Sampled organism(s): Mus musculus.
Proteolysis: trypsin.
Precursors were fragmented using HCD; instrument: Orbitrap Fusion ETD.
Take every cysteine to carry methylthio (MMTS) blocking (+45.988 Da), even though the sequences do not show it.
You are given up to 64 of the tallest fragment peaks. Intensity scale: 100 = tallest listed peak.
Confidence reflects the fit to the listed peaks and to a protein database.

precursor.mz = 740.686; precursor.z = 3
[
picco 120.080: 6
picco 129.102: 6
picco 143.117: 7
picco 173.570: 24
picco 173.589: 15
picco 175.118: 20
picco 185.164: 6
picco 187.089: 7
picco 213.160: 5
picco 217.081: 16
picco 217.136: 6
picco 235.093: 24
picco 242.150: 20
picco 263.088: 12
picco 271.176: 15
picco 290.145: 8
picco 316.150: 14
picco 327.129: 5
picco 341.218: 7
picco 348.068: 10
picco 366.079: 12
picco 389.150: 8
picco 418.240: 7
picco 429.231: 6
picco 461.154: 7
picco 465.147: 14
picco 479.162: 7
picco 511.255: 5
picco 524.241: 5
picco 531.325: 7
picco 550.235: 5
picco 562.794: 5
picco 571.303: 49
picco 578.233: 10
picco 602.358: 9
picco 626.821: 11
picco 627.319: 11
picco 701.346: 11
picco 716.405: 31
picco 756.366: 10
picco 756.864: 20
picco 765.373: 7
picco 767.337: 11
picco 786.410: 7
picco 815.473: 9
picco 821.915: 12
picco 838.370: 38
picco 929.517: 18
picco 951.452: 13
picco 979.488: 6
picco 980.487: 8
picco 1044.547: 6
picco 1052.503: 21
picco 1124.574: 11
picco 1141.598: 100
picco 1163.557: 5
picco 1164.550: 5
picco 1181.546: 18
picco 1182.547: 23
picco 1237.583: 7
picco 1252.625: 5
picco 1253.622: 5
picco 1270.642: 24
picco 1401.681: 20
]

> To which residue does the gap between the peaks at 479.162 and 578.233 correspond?
Spacing 99.071 -> valine (V), residue mass 99.068.

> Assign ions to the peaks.
y10 at 1141.598 | y10++ at 571.303 | y6 at 716.405 | y11 at 1270.642 | a2 at 235.093 | y13-NH3++ at 756.864 | y1 at 175.118 | y12 at 1401.681 | internal LQ at 242.150 | y8 at 929.517 | internal SE at 217.081 | internal SEV at 316.150 | internal CSEV at 465.147 | internal CSE at 366.079 | b2 at 263.088 | y14++ at 821.915 | y10-NH3 at 1124.574 | y11-H2O++ iso1 at 627.319 | y12++ at 701.346 | y11-H2O++ at 626.821 | b5 at 578.233 | y13-H2O++ at 756.366 | internal CSE-H2O at 348.068 | y7 at 815.473 | y5 at 602.358 | internal QME at 389.150 | y2 at 290.145 | y3 at 418.240 | internal VLQ at 341.218 | b4-H2O at 461.154 | b4 at 479.162 | y4 at 531.325 | y13++ at 765.373 | internal VL-CO at 185.164 | y17++ at 979.488 | y9 at 1044.547 | y11-NH3 at 1253.622 | internal PDN at 327.129 | a5 at 550.235 | y10-NH3++ at 562.794 | internal VL at 213.160 | y11-H2O at 1252.625

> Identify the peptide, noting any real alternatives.
- ICSEVLQMEPDNVNALKDR (firm, 99%)

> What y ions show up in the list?
y1, y2, y3, y4, y5, y6, y7, y8, y9, y10, y11, y12, y13, y14 and y17.

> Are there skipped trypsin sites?
Yes: after K17 (1 in all).